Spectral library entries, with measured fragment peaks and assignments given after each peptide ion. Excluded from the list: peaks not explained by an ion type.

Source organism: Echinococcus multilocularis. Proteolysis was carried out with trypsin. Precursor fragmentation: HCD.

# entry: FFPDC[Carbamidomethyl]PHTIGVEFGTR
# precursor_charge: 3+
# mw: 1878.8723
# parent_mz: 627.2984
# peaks
133.043; 0.14 immonium C(cam)
158.092; 0.16 y_1-NH3
175.119; 0.36 y_1
267.149; 1.00 a_2
272.161; 0.16 int(TIG)
295.142; 0.13 b_2
333.189; 0.11 y_3
373.116; 0.22 int(PDC[Carbamidomethyl])
480.257; 0.20 y_4
549.787; 0.18 y_10-H2O 2+
558.794; 0.17 y_10 2+
598.315; 0.10 y_11-H2O 2+
607.227; 0.08 int(PDC[Carbamidomethyl]PH)
607.325; 0.14 y_11 2+
609.301; 0.17 y_5
687.334; 0.09 y_12 2+
744.844; 0.09 y_13 2+
765.391; 0.57 y_7
784.371; 0.12 y_14-H2O 2+
793.371; 0.31 y_14 2+
878.475; 0.35 y_8
961.503; 0.07 y_9-H2O
979.522; 0.45 y_9
1116.580; 0.14 y_10
1213.635; 0.32 y_11
Confidence: 99%

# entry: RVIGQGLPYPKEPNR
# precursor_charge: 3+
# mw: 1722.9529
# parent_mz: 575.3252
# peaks
120.081; 0.15 b_2-NH3 2+
136.076; 0.20 immonium Y
158.093; 0.08 y_1-NH3
175.119; 0.88 y_1
243.109; 0.08 int(GQG)
277.674; 0.08 b_5 2+
289.161; 0.07 y_2
306.186; 0.13 b_6 2+
370.706; 0.32 y_6 2+
386.215; 0.34 y_3
497.247; 0.06 y_4-H2O
500.769; 0.08 y_8 2+
515.260; 0.21 y_4
554.342; 0.05 b_5
583.370; 0.10 a_6
611.362; 0.89 b_6
615.314; 0.07 int(PYPKE)
643.351; 0.18 y_5
696.452; 0.48 a_7
724.450; 0.67 b_7
740.405; 1.00 y_6
903.467; 0.16 y_7
956.565; 0.19 a_9
984.563; 0.15 b_9
1000.520; 0.47 y_8
Confidence: 99%

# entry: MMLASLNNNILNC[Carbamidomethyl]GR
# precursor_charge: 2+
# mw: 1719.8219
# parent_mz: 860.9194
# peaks
175.119; 0.91 y_1
235.091; 0.66 a_2
263.088; 1.00 b_2
376.173; 0.44 b_3
506.212; 0.44 y_4
619.300; 0.58 y_5
732.375; 0.20 y_6
846.425; 0.27 y_7
960.464; 0.36 y_8
1057.493; 0.23 y_9-NH3
1074.511; 0.75 y_9
1187.591; 0.33 y_10
1274.624; 0.66 y_11
1345.658; 0.42 y_12
Confidence: 99%